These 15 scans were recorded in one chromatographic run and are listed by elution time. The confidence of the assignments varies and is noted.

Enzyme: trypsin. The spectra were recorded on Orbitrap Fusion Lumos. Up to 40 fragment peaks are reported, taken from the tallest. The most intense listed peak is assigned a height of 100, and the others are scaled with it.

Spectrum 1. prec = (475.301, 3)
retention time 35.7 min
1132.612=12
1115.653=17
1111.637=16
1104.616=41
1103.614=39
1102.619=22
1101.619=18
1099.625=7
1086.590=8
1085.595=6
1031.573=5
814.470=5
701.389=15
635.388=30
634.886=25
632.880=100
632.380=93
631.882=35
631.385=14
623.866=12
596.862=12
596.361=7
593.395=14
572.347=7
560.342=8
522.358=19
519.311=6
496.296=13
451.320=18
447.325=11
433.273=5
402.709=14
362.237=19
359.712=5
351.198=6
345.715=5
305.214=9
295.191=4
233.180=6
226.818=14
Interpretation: [TMTpro]-QREIAAK[TMTpro] 90%
PTMs: a TMTpro tag on the N-terminus and a TMTpro tag on K7
Fragment ions: 295.191 (b2 2+), 305.214 (whole tag), 351.198 (b3-NH3 2+), 359.712 (b3 2+), 433.273 (b1), 451.320 (y1), 522.358 (y2), 572.347 (b2-NH3), 593.395 (y3), 701.389 (b3-NH3), 814.470 (b4-NH3)

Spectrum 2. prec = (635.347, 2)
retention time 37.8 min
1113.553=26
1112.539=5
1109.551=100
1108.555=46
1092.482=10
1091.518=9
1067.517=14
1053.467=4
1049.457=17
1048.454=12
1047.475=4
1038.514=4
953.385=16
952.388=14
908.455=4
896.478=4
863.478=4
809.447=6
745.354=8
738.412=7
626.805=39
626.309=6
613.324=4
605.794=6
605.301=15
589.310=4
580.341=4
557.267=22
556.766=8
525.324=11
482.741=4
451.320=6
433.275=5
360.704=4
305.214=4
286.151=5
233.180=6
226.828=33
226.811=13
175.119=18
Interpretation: [TMTpro]-GAFTGASAQR 90%
PTMs: a TMTpro tag on the N-terminus
Fragment ions: 175.119 (y1), 286.151 (y2-NH3), 305.214 (whole tag), 433.275 (b2), 580.341 (b3), 589.310 (y6), 738.412 (b5), 809.447 (b6), 896.478 (b7), 908.455 (y9)

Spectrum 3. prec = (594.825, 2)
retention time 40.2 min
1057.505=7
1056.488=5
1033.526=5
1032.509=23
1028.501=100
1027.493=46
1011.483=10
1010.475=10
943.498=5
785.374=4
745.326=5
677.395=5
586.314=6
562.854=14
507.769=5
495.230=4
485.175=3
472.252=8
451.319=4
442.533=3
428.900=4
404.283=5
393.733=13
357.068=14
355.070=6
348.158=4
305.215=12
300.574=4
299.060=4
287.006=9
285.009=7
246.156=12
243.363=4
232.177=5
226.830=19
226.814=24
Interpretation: [TMTpro]-VSWHEAR 90%
PTMs: a TMTpro tag on the N-terminus
Fragment ions: 246.156 (y2), 305.215 (whole tag), 404.283 (b1), 472.252 (b5 2+), 495.230 (y4-NH3), 507.769 (b6 2+), 586.314 (precursor-NH3 2+), 677.395 (b3), 785.374 (y6), 943.498 (b5)

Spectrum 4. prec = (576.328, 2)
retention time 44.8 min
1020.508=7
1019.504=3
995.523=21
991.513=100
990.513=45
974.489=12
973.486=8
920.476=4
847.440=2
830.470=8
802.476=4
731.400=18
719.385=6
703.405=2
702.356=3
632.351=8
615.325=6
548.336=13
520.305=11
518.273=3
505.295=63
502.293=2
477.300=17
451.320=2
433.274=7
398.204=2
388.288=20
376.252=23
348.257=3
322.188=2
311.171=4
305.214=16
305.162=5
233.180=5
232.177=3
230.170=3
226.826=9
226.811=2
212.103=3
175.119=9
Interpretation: [TMTpro]-QSPNVFR 99%
PTMs: a TMTpro tag on the N-terminus
Fragment ions: 175.119 (y1), 305.162 (y2-NH3), 305.214 (whole tag), 322.188 (y2), 433.274 (b1), 502.293 (b2-H2O), 518.273 (y4-NH3), 520.305 (b2), 615.325 (y5-NH3), 632.351 (y5), 702.356 (y6-NH3), 703.405 (a4), 719.385 (y6), 731.400 (b4), 802.476 (a5), 830.470 (b5)

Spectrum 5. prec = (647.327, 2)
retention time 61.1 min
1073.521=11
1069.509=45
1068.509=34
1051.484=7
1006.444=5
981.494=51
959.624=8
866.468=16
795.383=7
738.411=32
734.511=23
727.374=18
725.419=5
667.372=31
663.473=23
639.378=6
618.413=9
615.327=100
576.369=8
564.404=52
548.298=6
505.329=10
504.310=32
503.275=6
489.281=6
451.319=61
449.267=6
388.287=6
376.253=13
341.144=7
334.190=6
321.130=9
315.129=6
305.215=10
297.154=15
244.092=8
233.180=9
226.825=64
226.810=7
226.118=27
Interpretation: [TMTpro]-M[Oxidation]DYEFLR 90%
PTMs: a TMTpro tag on the N-terminus and oxidation on M1
Fragment ions: 305.215 (whole tag), 503.275 (b2-CH4SO), 615.327 (precursor-CH4SO 2+), 727.374 (y5), 795.383 (b4-CH4SO), 1006.444 (b5)
Apparently also in the isolation window: [TMTpro]-AQYAQDPQAVLK[TMTpro] (3+, m/z 647.38): 451.319 (y1), 504.310 (b2), 564.404 (y2), 663.473 (y3), 667.372 (b3), 734.511 (y4), 738.411 (b4), 866.468 (b5), 959.624 (y6), 981.494 (b6)

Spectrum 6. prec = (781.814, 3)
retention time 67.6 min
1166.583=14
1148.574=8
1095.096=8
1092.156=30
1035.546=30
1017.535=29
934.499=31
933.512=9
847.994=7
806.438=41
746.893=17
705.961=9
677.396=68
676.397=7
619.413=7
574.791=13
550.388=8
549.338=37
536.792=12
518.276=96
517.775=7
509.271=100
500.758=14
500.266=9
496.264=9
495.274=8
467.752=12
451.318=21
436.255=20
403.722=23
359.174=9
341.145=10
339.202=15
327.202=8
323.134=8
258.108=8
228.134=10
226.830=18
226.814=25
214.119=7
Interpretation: [TMTpro]-TEIVADK[TMTpro]TVEVVK[TMTpro] 90%
PTMs: a TMTpro tag on the N-terminus, a TMTpro tag on K7 and a TMTpro tag on K13
Fragment ions: 451.318 (y1), 550.388 (y2), 705.961 (y7 2+), 847.994 (b10 2+), 933.512 (b6)

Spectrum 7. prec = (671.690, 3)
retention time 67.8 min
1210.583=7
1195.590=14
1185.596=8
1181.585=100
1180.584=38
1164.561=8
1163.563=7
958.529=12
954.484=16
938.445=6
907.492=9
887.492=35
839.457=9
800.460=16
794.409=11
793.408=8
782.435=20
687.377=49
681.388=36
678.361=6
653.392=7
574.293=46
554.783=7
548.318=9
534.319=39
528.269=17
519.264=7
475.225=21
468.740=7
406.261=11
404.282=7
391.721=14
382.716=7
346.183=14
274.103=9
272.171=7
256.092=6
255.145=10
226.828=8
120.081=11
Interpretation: [TMTpro]-TQFTGDTASLLVENGR 99%
PTMs: a TMTpro tag on the N-terminus
Fragment ions: 120.081 (imm. F), 256.092 (internal TGD-H2O), 274.103 (internal TGD), 346.183 (y3), 406.261 (b1), 475.225 (y4), 534.319 (b2), 574.293 (y5), 653.392 (a3), 681.388 (b3), 687.377 (y6), 782.435 (b4), 800.460 (y7), 839.457 (b5), 887.492 (y8), 954.484 (b6), 958.529 (y9), 1195.590 (b9-H2O)

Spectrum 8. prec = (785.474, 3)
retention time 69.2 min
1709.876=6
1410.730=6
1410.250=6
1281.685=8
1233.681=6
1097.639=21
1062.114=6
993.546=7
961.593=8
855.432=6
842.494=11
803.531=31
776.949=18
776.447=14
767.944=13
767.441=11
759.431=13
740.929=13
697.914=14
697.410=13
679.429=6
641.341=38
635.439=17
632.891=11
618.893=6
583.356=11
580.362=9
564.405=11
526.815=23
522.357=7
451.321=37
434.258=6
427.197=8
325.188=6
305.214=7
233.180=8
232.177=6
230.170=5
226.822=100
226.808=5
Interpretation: [TMTpro]-EAK[TMTpro]DLVESAPAALK[TMTpro] 99%
PTMs: a TMTpro tag on the N-terminus, a TMTpro tag on K3 and a TMTpro tag on K14
Fragment ions: 305.214 (whole tag), 434.258 (b1), 451.321 (y1), 526.815 (b4 2+), 564.405 (y2), 583.356 (b5 2+), 632.891 (b6 2+), 635.439 (y3), 697.410 (b7 2+), 697.914 (b7 2+ M+1), 740.929 (b8 2+), 767.441 (b9-H2O 2+), 767.944 (b9-H2O 2+ M+1), 776.447 (b9 2+), 776.949 (b9 2+ M+1), 803.531 (y5), 961.593 (y7)

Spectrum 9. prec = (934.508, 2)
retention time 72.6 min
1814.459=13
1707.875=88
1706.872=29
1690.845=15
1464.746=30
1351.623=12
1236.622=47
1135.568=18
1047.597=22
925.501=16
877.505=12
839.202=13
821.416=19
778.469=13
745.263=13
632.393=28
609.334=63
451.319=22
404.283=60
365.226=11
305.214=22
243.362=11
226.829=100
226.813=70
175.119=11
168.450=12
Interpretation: [TMTpro]-VLDTGSGIPDYALSR 99%
PTMs: a TMTpro tag on the N-terminus
Fragment ions: 175.119 (y1), 305.214 (whole tag), 404.283 (b1), 609.334 (y5), 632.393 (b3), 821.416 (y7), 877.505 (b6), 925.501 (precursor-H2O 2+), 1047.597 (b8), 1135.568 (y11), 1236.622 (y12), 1464.746 (y14)

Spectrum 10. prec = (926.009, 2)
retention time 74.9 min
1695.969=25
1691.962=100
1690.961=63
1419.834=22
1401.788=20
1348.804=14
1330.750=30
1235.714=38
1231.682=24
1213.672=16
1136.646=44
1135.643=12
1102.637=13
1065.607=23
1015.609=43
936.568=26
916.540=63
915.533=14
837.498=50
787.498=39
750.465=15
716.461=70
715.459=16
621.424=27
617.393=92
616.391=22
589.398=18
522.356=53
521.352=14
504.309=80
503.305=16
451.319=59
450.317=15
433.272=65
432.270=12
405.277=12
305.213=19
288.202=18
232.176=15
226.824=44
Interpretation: [TMTpro]-SLQSINTSLEADLR 60%; alternatively none of these 40%
Fragment ions: 288.202 (y2), 305.213 (whole tag), 1135.643 (b8), 1231.682 (b9-NH3)
Apparently also in the isolation window: [TMTpro]-QAIVAEVSEVAK[TMTpro] (2+, m/z 926.55): 451.319 (y1), 504.309 (b2), 522.356 (y2), 617.393 (b3), 621.424 (y3), 716.461 (b4), 750.465 (y4), 787.498 (b5), 837.498 (y5), 916.540 (b6), 936.568 (y6), 1015.609 (b7), 1065.607 (y7), 1102.637 (b8), 1136.646 (y8), 1235.714 (y9), 1330.750 (b10), 1348.804 (y10), 1401.788 (b11), 1419.834 (y11)

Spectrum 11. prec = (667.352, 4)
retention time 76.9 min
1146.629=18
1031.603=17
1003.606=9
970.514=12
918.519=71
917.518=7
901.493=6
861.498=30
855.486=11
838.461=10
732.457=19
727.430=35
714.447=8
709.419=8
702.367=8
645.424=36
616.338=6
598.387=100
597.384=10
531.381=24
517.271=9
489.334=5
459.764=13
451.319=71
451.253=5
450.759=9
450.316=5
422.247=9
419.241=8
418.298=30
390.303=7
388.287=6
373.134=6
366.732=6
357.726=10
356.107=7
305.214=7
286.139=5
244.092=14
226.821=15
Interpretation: [TMTpro]-ALWNQPAGHLEADETLVEAAAR 60%; alternatively none of these 40%
Fragment ions: 305.214 (whole tag), 489.334 (b2), 517.271 (y5), 616.338 (y6), 917.518 (b5)
Apparently also in the isolation window: [TMTpro]-ILNSEGLDQEFK[TMTpro] (3+, m/z 667.71): 451.319 (y1), 531.381 (b2), 598.387 (y2), 645.424 (b3), 727.430 (y3), 732.457 (b4), 855.486 (y4), 861.498 (b5), 918.519 (b6), 970.514 (y5), 1031.603 (b7), 1146.629 (b8)

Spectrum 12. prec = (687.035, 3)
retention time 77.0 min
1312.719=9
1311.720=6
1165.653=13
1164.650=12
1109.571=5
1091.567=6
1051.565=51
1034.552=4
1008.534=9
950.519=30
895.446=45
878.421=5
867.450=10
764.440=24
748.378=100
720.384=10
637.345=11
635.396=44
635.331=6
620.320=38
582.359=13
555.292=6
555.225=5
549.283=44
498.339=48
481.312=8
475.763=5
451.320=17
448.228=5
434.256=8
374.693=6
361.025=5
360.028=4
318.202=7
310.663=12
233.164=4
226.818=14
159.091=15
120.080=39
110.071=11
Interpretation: [TMTpro]-EDAQFITWEHPLIR 99%
PTMs: a TMTpro tag on the N-terminus
Fragment ions: 110.071 (imm. H), 120.080 (imm. F), 159.091 (imm. W), 318.202 (y5 2+), 434.256 (b1), 475.763 (y7 2+), 481.312 (y4-NH3), 498.339 (y4), 549.283 (b2), 620.320 (b3), 635.396 (y5), 720.384 (a4), 748.378 (b4), 764.440 (y6), 867.450 (a5), 878.421 (b5-NH3), 895.446 (b5), 950.519 (y7), 1008.534 (b6), 1051.565 (y8), 1091.567 (b7-H2O), 1109.571 (b7), 1164.650 (y9), 1165.653 (y9 M+1), 1311.720 (y10), 1312.719 (y10 M+1)

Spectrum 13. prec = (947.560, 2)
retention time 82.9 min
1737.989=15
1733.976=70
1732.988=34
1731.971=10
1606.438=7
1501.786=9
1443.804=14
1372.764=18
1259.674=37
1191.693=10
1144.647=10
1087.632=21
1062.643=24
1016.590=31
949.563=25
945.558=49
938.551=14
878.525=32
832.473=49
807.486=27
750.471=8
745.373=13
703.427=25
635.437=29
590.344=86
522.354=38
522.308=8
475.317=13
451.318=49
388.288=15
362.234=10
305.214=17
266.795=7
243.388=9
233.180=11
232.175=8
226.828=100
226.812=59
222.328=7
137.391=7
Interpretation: [TMTpro]-GLDIELAAGDLAK[TMTpro] 99%
PTMs: a TMTpro tag on the N-terminus and a TMTpro tag on K13
Fragment ions: 305.214 (whole tag), 362.234 (b1), 451.318 (y1), 475.317 (b2), 522.354 (y2), 590.344 (b3), 635.437 (y3), 703.427 (b4), 750.471 (y4), 807.486 (y5), 832.473 (b5), 878.525 (y6), 938.551 (precursor-H2O 2+), 945.558 (b6), 949.563 (y7), 1016.590 (b7), 1062.643 (y8), 1087.632 (b8), 1144.647 (b9), 1191.693 (y9), 1259.674 (b10), 1372.764 (b11), 1443.804 (b12)

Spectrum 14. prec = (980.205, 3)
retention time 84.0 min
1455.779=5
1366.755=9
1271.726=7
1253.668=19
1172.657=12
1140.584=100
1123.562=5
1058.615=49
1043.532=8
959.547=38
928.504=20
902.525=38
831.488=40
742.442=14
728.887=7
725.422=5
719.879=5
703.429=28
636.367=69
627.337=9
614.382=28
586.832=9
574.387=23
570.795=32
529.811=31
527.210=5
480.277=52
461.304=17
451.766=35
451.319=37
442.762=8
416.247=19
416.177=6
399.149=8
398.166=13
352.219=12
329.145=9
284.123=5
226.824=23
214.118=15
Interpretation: [TMTpro]-GVLEQAGVNVDSVILPDGEQYK[TMTpro] 99%
PTMs: a TMTpro tag on the N-terminus and a TMTpro tag on K22
Fragment ions: 214.118 (internal VN), 329.145 (internal EQA), 399.149 (internal PDGE), 416.177 (internal NVDS), 451.319 (y1), 461.304 (b2), 527.210 (internal PDGEQ), 570.795 (y7 2+), 574.387 (b3), 614.382 (y2), 627.337 (y8 2+), 703.429 (b4), 742.442 (y3), 831.488 (b5), 902.525 (b6), 928.504 (y5), 959.547 (b7), 1043.532 (y6), 1058.615 (b8), 1123.562 (y7-NH3), 1140.584 (y7), 1172.657 (b9), 1253.668 (y8), 1271.726 (b10), 1366.755 (y9), 1455.779 (b12-H2O)

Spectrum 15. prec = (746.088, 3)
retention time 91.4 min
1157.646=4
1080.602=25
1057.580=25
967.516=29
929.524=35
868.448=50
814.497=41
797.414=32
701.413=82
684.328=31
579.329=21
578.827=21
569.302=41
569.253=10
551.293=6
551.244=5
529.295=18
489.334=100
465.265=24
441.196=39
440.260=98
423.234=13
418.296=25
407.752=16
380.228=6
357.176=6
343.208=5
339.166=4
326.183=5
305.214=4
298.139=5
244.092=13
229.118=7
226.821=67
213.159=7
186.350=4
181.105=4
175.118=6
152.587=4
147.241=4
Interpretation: [TMTpro]-IAPDLDQVLVALDEPPAR 99%
PTMs: a TMTpro tag on the N-terminus
Fragment ions: 175.118 (y1), 213.159 (internal VL), 229.118 (internal DL), 244.092 (internal DQ), 305.214 (whole tag), 326.183 (y3-NH3), 343.208 (y3), 357.176 (internal LDQ), 418.296 (b1), 423.234 (y4-NH3), 440.260 (y4), 441.196 (internal PDLD), 489.334 (b2), 551.293 (y5-H2O), 569.253 (internal PDLDQ), 569.302 (y5), 684.328 (y6), 701.413 (b4), 797.414 (y7), 814.497 (b5), 868.448 (y8), 929.524 (b6), 967.516 (y9), 1057.580 (b7), 1080.602 (y10)